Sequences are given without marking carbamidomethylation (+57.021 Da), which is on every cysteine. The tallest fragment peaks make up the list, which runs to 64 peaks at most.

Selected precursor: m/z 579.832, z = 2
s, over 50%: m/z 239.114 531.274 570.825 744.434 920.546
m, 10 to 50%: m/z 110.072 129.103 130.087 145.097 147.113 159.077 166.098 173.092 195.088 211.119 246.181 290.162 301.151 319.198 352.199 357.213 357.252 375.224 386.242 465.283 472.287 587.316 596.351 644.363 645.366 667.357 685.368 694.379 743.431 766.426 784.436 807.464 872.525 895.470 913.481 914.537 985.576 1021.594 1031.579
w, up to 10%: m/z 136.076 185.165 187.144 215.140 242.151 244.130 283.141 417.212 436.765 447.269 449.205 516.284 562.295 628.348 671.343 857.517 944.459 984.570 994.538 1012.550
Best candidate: HTLLYGVEVK
Assignment confidence: secure
Modified residues: none
Formula: C54H87N13O15
Explained intensity: 54%
Bond coverage: 9 of 9
Neutral mass: 1157.649 Da
Ions assigned: y(1) +K = 147.11, y(2) +V = 246.18, y(3) +E = 375.22, y(6) +YGV = 694.38, y(7) +L = 807.46, y(8) +L = 920.55, y(9) +T = 1021.59, b(2) +HT = 239.11, b(3) +L = 352.20, b(4) +L = 465.28, b(5) +Y = 628.35, b(6) +G = 685.37, b(7) +V = 784.44, b(8) +E = 913.48, b(9) +V = 1012.55, y(1)-H2O = 129.10, y(1)-NH3 = 130.09, y(3)-H2O = 357.21, b(4)-H2O = 447.27, b(6)-H2O = 667.36, b(7)-H2O = 766.43, b(8)-H2O = 895.47, b(9)-H2O = 994.54, a(2) = 211.12, precursor-H2O++ = 570.83, internal TL-CO = 187.14, internal TL = 215.14, internal YGVE = 449.21, Imm-H = 110.07, Imm-Y = 136.08
Likely co-fragmented peptide: TAAGIVLPDTAK, 2+, precursor 578.83. Ions: b(2) = 173.09, b(3) = 244.13, b(4) = 301.15, y(3) = 319.20, y(6) = 644.36, y(7) = 743.43, y(10) = 984.57

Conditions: Sample species: Moorella thermoacetica ATCC 39073. Proteomics of the Moorella thermoacetica-CdS photosynthetic biohybrid system, aiming to clarify electron transport, CO2 fixation and energy production. Experimental condition: strain: ATCC 39073. The peptides come from proteins digested with trypsin. Spectra from Orbitrap Fusion Lumos, fragmentation method HCD.